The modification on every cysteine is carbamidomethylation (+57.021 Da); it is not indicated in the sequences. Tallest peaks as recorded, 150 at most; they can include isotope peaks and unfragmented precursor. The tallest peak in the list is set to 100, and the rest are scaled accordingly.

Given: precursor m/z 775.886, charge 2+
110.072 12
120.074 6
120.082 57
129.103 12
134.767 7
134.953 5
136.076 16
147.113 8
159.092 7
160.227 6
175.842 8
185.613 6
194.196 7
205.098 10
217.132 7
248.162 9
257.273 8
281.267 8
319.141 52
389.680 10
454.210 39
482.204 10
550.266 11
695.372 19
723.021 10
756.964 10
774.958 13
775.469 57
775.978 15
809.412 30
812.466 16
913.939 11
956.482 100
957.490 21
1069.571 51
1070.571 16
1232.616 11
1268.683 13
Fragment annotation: 147.11: y1 +K | 248.16: y2 +T | 695.37: y7 | 809.41: y8 +N | 956.48: y9 +F | 1069.57: y10 +L | 1232.62: y11 +Y | 205.10: b2 +FG | 319.14: b3 +N | 482.20: b4 +Y | 129.10: y1-18 | 454.21: a4 | 120.08: imm F | 136.08: imm Y | 957.49: y9 13C | 1070.57: y10 13C
Putative peptide: FGNYLFNFASAATK [99%]
Calculated mass: 1549.7565 Da; Matched intensity: 65%; Bond coverage: 8 of 13; Protein match: Synapse-associated protein 1 (SYAP1, Q96A49); Residues: 57-70; Organism: Homo sapiens; Neutral mass: 1549.757 Da; Residues whose order the peaks leave open: F1-G2, F8-A12

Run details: Species of origin: Homo sapiens. Conditions of this sample: run type: fraction series; strain: Hep3B; material: cells; health: hepatocellular carcinoma; method: Q Exactive, data-dependent LC-MS/MS; fraction: fraction 21. Ion dissociation was performed by HCD.